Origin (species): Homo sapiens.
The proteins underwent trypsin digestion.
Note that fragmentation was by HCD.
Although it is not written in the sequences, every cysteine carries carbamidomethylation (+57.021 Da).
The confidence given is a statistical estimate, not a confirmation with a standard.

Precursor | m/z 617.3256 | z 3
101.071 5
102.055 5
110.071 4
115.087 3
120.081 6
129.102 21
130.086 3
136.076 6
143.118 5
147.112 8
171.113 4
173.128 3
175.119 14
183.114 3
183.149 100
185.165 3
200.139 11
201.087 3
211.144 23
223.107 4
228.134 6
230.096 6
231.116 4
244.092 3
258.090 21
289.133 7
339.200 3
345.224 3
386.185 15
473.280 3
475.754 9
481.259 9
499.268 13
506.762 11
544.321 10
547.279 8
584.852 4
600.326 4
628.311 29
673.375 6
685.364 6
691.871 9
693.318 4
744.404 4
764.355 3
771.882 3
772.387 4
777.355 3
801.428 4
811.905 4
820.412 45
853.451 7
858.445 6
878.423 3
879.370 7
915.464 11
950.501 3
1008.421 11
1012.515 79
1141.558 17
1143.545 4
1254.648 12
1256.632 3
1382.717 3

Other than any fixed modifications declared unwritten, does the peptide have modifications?
No modifications to list.

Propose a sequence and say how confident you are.
PIPCKLEPGGGAEAQAVR
Conf.: 99%
Runners-up: none

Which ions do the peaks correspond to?
183.149 -> a2, 1012.515 -> y11, 820.412 -> y16²⁺, 628.311 -> internal-PCKLE, 211.144 -> b2, 258.090 -> internal-PC, 1141.558 -> y12, 386.185 -> internal-PCK, 175.119 -> y1, 499.268 -> internal-IPCK, 1254.648 -> y13, 506.762 -> y11²⁺, 915.464 -> y10, 544.321 -> y5, 691.871 -> y14²⁺, 547.279 -> y16³⁺, 289.133 -> internal-CK, 858.445 -> y9, 230.096 -> internal-PC-CO, 143.118 -> internal-AV-CO, 102.055 -> E immonium, 101.071 -> Q immonium, 801.428 -> y8, 772.387 -> y15²⁺ iso1, 811.905 -> y16-NH3²⁺, 171.113 -> internal-AV, 744.404 -> y7, 201.087 -> internal-AE, 771.882 -> y15²⁺, 345.224 -> y3, 473.280 -> y4